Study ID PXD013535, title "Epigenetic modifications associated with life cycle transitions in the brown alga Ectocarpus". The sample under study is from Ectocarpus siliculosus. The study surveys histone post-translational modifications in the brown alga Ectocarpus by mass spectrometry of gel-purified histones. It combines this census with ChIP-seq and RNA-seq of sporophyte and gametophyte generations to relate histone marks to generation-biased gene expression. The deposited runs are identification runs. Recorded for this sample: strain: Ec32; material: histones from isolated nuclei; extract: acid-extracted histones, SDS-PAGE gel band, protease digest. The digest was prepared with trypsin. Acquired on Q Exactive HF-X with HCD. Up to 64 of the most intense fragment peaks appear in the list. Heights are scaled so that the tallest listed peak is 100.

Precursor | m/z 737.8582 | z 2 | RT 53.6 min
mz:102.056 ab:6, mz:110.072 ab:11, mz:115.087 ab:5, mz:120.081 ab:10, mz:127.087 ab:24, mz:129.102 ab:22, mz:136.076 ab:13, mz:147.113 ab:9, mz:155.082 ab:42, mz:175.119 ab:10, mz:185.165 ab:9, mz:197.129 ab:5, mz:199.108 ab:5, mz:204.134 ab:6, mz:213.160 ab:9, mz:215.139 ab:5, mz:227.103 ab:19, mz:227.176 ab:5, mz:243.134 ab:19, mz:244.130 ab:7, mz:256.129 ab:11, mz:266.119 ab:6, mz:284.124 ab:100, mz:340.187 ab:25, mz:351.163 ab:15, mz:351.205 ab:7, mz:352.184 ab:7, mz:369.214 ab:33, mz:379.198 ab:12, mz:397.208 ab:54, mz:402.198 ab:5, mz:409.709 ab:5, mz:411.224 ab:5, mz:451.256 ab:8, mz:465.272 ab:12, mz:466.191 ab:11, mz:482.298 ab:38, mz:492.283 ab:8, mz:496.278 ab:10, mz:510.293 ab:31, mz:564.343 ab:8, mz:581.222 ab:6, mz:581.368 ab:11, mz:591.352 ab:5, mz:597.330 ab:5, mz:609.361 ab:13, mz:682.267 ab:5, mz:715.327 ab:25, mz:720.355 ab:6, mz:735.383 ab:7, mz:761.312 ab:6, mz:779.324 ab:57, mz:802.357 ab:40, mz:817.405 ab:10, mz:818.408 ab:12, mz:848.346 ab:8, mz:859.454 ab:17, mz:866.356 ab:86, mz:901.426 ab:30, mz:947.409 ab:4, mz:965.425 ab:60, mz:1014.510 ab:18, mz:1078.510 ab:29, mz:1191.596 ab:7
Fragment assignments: 147.113 y1 +K, 204.134 y2 +G, 581.222 y5 +DDM(+15.99), 682.267 y6 +T, 779.324 y7 +P, 866.356 y8 +S, 965.425 y9 +V, 1078.510 y10 +L, 1191.596 y11 +L, 155.082 b2 +GP, 284.124 b3 +E, 397.208 b4 +L, 510.293 b5 +L, 609.361 b6 +V, 129.102 y1-H2O, 402.198 y4-CH4SO, 715.327 y7-CH4SO, 761.312 y7-H2O, 802.357 y8-CH4SO, 848.346 y8-H2O, 901.426 y9-CH4SO, 947.409 y9-H2O, 1014.510 y10-CH4SO, 379.198 b4-H2O, 492.283 b5-H2O, 591.352 b6-H2O, 127.087 a2, 256.129 a3, 369.214 a4, 482.298 a5, 581.368 a6, 185.165 LV-CO internal, 199.108 PT internal, 213.160 LV internal, 215.139 EL-CO internal, 227.103 PE internal, 227.176 LL internal, 243.134 EL internal, 340.187 PEL internal, 102.056 E immonium
Suggested sequence: GPELLVSPTDDM(+15.99)GK (0.99)
Mass error: -0.2 ppm; Explained intensity: 81%; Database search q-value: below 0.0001; Protein: VWFA domain-containing protein (Esi_0128_0055, D8LDZ0); Residues: 52-65; Protein's organism: Ectocarpus siliculosus